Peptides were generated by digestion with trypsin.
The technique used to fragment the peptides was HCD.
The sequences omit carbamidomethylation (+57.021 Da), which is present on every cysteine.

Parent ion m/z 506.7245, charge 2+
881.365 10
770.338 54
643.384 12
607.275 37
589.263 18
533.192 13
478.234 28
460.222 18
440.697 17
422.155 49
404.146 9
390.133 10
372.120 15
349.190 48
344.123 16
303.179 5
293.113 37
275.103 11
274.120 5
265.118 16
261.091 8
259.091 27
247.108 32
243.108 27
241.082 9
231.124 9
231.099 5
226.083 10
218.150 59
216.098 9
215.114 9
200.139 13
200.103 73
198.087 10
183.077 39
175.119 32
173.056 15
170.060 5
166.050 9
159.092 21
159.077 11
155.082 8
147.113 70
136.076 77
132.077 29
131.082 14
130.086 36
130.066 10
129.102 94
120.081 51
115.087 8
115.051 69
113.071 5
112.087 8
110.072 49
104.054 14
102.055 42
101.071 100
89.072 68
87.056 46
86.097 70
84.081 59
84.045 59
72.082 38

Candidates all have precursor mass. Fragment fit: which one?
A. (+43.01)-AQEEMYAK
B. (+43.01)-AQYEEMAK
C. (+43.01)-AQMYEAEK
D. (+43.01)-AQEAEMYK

Choose B, (+43.01)-AQYEEMAK.

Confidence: firm
Matched peaks:
101.07 imm Q
129.10 y1-H2O
136.08 imm Y
147.11 y1
115.05 b1
84.05 imm E-H2O
218.15 y2
84.08 imm K-NH3
770.34 y6
422.16 internal YEE
349.19 y3
87.06 a1
102.06 imm E
607.28 y5
130.09 y1-NH3
478.23 y4
243.11 b2
460.22 y4-H2O
589.26 y5-H2O
440.70 y7-H2O(2+)
372.12 internal EEM-H2O
104.05 imm M
200.14 y2-H2O
881.37 y7-NH3
226.08 b2-NH3
390.13 internal EEM
404.15 internal YEE-H2O
215.11 a2